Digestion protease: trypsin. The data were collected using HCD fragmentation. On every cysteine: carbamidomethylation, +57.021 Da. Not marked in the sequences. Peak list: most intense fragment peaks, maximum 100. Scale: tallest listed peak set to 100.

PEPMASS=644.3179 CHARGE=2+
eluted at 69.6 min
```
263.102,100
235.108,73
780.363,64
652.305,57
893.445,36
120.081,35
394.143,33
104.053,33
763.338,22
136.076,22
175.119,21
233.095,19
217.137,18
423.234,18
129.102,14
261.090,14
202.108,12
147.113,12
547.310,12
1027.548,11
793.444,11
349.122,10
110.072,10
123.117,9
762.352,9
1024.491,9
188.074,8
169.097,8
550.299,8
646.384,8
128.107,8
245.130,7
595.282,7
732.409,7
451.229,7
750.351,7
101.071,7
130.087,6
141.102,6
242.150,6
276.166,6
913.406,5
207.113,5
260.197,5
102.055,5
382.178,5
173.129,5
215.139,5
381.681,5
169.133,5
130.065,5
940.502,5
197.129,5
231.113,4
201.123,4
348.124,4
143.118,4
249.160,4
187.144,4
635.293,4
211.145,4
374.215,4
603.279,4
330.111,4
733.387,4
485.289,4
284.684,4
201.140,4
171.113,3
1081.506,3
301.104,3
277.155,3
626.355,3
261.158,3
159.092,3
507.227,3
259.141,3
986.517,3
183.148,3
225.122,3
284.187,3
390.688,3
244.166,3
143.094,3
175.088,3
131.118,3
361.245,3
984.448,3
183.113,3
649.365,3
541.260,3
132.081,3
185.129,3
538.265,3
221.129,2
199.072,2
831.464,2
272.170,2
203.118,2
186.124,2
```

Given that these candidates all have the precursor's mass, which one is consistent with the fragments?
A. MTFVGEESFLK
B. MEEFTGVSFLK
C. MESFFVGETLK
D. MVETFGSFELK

C, that is, MESFFVGETLK. Per candidate, the matched b and y ions number 3 for A, 4 for B, 9 for C and 3 for D.

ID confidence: 0.99
Ion assignments: 102.055 immonium E, 104.053 immonium M, 120.081 immonium F, 129.102 y1-18, 130.087 y1-17, 147.113 y1, 233.095 a2, 260.197 y2, 261.090 b2, 330.111 b3-18, 348.124 b3, 361.245 y3, 547.310 y5, 646.384 y6, 793.444 y7, 1027.548 y9
Looks chimeric with: DFMIQGGDFTR (2+, m/z 643.80): 175.119 y1, 263.102 b2, 276.166 y2, 394.143 b3, 423.234 y3, 507.227 b4, 538.265 y4, 595.282 y5, 652.305 y6, 780.363 y7, 893.445 y8, 1024.491 y9